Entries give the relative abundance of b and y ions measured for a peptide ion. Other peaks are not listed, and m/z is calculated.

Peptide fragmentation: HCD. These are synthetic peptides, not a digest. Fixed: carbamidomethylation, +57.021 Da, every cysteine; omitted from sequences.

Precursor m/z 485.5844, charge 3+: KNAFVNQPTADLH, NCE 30
productMz: 156.0768, RelativeIntensity: 529, assignment: y1;
productMz: 243.1452, RelativeIntensity: 70, assignment: b2;
productMz: 269.1608, RelativeIntensity: 410, assignment: y2;
productMz: 280.6632, RelativeIntensity: 40, assignment: b5 2+;
productMz: 314.1823, RelativeIntensity: 100, assignment: b3;
productMz: 327.1663, RelativeIntensity: 410, assignment: y6 2+;
productMz: 337.6847, RelativeIntensity: 210, assignment: b6 2+;
productMz: 384.1878, RelativeIntensity: 180, assignment: y3;
productMz: 401.7140, RelativeIntensity: 50, assignment: b7 2+;
productMz: 455.2249, RelativeIntensity: 230, assignment: y4;
productMz: 461.2507, RelativeIntensity: 799, assignment: b4;
productMz: 536.2827, RelativeIntensity: 90, assignment: b10 2+;
productMz: 556.2725, RelativeIntensity: 290, assignment: y5;
productMz: 560.3191, RelativeIntensity: 649, assignment: b5;
productMz: 653.3253, RelativeIntensity: 999, assignment: y6;
productMz: 674.3621, RelativeIntensity: 290, assignment: b6;
productMz: 802.4206, RelativeIntensity: 110, assignment: b7

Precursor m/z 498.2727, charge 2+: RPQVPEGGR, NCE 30
productMz: 175.1190, RelativeIntensity: 280, assignment: y1;
productMz: 254.1611, RelativeIntensity: 30, assignment: b2;
productMz: 289.1619, RelativeIntensity: 989, assignment: y3;
productMz: 382.2197, RelativeIntensity: 50, assignment: b3;
productMz: 420.2221, RelativeIntensity: 200, assignment: y8 2+;
productMz: 481.2881, RelativeIntensity: 400, assignment: b4;
productMz: 515.2573, RelativeIntensity: 290, assignment: y5;
productMz: 614.3256, RelativeIntensity: 90, assignment: y6;
productMz: 707.3835, RelativeIntensity: 949, assignment: b6;
productMz: 742.3842, RelativeIntensity: 110, assignment: y7;
productMz: 764.4050, RelativeIntensity: 130, assignment: b7;
productMz: 821.4265, RelativeIntensity: 300, assignment: b8;
productMz: 839.4370, RelativeIntensity: 999, assignment: y8

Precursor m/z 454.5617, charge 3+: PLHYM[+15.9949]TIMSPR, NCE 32
productMz: 175.1190, RelativeIntensity: 130, assignment: y1;
productMz: 211.1441, RelativeIntensity: 30, assignment: b2;
productMz: 256.1368, RelativeIntensity: 20, assignment: b4 2+;
productMz: 272.1717, RelativeIntensity: 100, assignment: y2;
productMz: 329.6545, RelativeIntensity: 130, assignment: b5 2+;
productMz: 348.2030, RelativeIntensity: 150, assignment: b3;
productMz: 359.2037, RelativeIntensity: 250, assignment: y3;
productMz: 380.1783, RelativeIntensity: 60, assignment: b6 2+;
productMz: 490.2442, RelativeIntensity: 999, assignment: y4;
productMz: 511.2664, RelativeIntensity: 80, assignment: b4;
productMz: 576.2704, RelativeIntensity: 30, assignment: y9 2+;
productMz: 603.3283, RelativeIntensity: 170, assignment: y5;
productMz: 658.3018, RelativeIntensity: 90, assignment: b5;
productMz: 704.3760, RelativeIntensity: 120, assignment: y6;
productMz: 759.3494, RelativeIntensity: 130, assignment: b6;
productMz: 1014.4747, RelativeIntensity: 10, assignment: y8